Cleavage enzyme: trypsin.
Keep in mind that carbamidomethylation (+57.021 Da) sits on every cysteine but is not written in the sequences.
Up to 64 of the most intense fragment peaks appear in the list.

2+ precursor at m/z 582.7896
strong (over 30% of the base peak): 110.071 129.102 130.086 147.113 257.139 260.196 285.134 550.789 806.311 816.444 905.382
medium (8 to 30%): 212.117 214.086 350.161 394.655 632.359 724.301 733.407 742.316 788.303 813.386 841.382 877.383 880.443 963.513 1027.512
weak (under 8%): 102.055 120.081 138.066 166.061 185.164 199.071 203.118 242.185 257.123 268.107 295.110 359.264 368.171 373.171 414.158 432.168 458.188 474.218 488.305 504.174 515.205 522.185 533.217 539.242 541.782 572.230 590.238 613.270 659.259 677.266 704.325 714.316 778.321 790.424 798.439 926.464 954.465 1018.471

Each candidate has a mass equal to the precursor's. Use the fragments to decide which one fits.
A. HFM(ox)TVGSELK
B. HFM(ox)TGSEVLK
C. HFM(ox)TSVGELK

B, which is HFM(ox)TGSEVLK.

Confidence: high, 99%
Assignments: y(1) at 147.113, y(2) at 260.196, y(3) at 359.264, y(4) at 488.305, y(6) at 632.359, y(7) at 733.407, y(8) at 880.443, y(9) at 1027.512, b(2) at 285.134, b(3) at 432.168, b(4) at 533.217, b(5) at 590.238, b(6) at 677.266, b(7) at 806.311, b(8) at 905.382, b(9) at 1018.471, y(1)-H2O at 129.102, y(1)-NH3 at 130.086, y(2)-H2O at 242.185, y(8)-CH4SO at 816.444, y(9)-CH4SO at 963.513, b(3)-CH4SO at 368.171, b(3)-H2O at 414.158, b(4)-H2O at 515.205, b(5)-H2O at 572.230, b(6)-CH4SO at 613.270, b(6)-H2O at 659.259, b(7)-CH4SO at 742.316, b(7)-H2O at 788.303, b(7)-H2O(2+) at 394.655, b(8)-CH4SO at 841.382, b(9)-CH4SO at 954.465, a(2) at 257.139, a(7) at 778.321, a(8) at 877.383, prec-CH4SO(2+) at 550.789, int. FM(ox) at 295.110, int. GSEV at 373.171, imm. E at 102.055, imm. H at 110.071, imm. F at 120.081